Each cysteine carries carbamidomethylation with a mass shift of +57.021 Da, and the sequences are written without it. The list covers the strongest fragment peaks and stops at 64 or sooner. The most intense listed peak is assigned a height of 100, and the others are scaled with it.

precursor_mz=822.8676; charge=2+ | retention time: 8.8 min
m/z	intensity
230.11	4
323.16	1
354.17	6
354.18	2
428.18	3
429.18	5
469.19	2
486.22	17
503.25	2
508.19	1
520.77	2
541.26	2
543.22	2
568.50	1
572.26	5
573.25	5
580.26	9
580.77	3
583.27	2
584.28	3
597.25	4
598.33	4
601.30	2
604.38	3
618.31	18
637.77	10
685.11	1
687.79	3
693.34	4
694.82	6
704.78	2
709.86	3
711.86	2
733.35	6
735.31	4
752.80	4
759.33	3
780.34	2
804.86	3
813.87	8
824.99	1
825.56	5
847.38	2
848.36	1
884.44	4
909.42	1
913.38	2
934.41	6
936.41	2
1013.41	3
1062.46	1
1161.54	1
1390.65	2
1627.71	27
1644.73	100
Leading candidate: QELDPQSDNPSSEAK (secure, 99%)
Formula: C66H105N19O30
Calculated monoisotopic mass: 1643.7275 Da
Error: -4.1 ppm
Intensity explained: 59%
Backbone bonds with an ion: 7 of 14
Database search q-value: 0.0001
Organism: Saccharomyces cerevisiae
What each peak is:
618.31 → y6
847.38 → y8
934.41 → y9
1062.46 → y10
580.26 → y11^2
637.77 → y12^2
486.22 → b4
583.27 → b5
913.38 → b8
503.25 → y5-H2O
354.17 → b3-NH3
469.19 → b4-NH3
780.34 → b7-H2O
230.11 → a2
813.87 → precursor-H2O^2
1644.73 → precursor
428.18 → internal-DPQS

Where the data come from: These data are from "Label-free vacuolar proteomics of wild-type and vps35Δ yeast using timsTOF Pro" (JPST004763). Taxonomy: Saccharomyces cerevisiae. Recorded for this sample: strain: BY4741; material: isolated vacuoles; genotype: vps35 deletion; time: stationary phase. Proteins were proteolysed with trypsin. Measurements were performed with timsTOF Pro as the instrument.